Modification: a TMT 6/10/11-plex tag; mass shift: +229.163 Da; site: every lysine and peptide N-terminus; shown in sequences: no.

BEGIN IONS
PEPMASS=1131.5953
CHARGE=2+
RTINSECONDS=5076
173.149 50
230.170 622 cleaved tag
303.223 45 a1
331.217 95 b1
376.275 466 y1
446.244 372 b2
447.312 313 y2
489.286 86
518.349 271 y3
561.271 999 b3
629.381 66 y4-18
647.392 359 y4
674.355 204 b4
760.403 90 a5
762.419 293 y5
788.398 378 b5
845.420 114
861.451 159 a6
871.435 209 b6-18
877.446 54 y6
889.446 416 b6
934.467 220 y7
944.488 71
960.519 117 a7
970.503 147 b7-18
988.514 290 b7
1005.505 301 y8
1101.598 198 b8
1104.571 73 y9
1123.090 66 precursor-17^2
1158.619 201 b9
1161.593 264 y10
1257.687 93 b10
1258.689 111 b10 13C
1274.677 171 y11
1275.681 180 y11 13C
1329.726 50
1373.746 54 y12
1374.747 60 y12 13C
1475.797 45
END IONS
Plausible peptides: {"TDDLNTVLGVAGDDEAAK": "secure"}
Cleavages seen: 17 of 17
Protein: GH07286p (Dmel\CG13850, Q9VD14)
Species: Drosophila melanogaster
Neutral mass: 2261.176 Da
Stretches of unproven order: none

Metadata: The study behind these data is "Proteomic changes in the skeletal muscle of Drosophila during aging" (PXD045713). Source species: Drosophila melanogaster. The sample: run type: fraction series; strain: w1118; material: thorax (skeletal muscle), male; mixed conditions: age 1 week and 8 weeks; fraction: 7. Proteolysis: trypsin. Which instrument and fragmentation? Orbitrap Fusion and HCD.